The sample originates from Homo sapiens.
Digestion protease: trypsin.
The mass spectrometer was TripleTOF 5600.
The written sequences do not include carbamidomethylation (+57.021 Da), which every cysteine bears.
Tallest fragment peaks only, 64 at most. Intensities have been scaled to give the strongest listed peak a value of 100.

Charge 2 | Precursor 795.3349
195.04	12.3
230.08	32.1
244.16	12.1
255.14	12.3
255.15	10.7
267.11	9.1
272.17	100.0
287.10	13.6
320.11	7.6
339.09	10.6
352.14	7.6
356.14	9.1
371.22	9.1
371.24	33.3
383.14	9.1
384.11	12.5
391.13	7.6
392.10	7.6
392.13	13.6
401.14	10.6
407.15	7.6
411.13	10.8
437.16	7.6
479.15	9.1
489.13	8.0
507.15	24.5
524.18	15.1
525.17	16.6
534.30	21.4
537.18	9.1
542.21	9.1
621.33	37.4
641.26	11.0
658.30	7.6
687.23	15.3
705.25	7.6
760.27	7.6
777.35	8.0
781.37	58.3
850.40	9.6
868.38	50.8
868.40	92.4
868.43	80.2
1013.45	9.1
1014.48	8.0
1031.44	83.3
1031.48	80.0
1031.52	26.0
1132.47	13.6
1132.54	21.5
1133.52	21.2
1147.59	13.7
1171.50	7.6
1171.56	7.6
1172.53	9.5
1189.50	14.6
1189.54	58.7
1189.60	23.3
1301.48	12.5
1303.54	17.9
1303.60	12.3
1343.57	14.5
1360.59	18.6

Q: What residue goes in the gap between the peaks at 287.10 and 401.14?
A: Taking the difference yields 114.04, in agreement with asparagine (N), residue mass 114.04.

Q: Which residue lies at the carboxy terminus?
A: Arginine [R].

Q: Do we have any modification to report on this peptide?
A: None.

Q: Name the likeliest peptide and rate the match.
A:
* DNGNGTYSCSYVPR, 0.99

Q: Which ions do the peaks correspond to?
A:
b2: 230.08
y2: 272.17
b3: 287.10
y3: 371.24
b4-NH3: 384.11
b4: 401.14
internal-YSC: 411.13
y4: 534.30
y5: 621.33
b7-NH3: 705.25
y6: 781.37
y7-H2O: 850.40
y7: 868.40
y8-H2O: 1013.45
y8: 1031.44
y10-H2O: 1171.50
y10: 1189.54
b12-NH3: 1301.48
y12-NH3: 1343.57
y12: 1360.59